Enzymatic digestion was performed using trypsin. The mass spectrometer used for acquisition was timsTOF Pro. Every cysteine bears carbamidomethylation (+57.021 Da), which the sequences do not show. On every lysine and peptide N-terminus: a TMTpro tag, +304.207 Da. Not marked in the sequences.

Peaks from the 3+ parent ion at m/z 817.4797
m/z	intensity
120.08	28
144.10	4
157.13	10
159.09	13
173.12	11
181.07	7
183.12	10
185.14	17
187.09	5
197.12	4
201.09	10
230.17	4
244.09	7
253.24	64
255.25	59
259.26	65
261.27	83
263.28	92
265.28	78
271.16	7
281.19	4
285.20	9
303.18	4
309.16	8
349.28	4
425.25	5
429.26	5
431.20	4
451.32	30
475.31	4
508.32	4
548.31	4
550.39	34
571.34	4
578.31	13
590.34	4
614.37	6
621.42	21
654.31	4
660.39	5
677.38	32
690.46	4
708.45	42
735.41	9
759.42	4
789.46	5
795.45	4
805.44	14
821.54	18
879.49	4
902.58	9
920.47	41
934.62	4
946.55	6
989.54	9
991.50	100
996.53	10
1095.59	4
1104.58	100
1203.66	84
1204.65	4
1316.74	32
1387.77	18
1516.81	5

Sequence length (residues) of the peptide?
The peptide has 18 residues.

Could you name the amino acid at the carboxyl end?
Lysine [K].

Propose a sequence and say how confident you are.
GESVQDALVLAELLSAVK - secure

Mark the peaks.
[(451.32, "y1"), (550.39, "y2"), (621.42, "y3"), (708.45, "y4"), (821.54, "y5"), (934.62, "y6"), (578.31, "b3"), (677.38, "b4"), (805.44, "b5"), (991.50, "b7"), (1104.58, "b8"), (1316.74, "b10"), (1387.77, "b11"), (1516.81, "b12"), (244.09, "int. QD")]

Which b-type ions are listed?
b3, b4, b5, b7, b8, b10, b11 and b12.

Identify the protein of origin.
Transmembrane protein 87A (Tmem87a, A0A8C2LJ03), residues 291 to 308.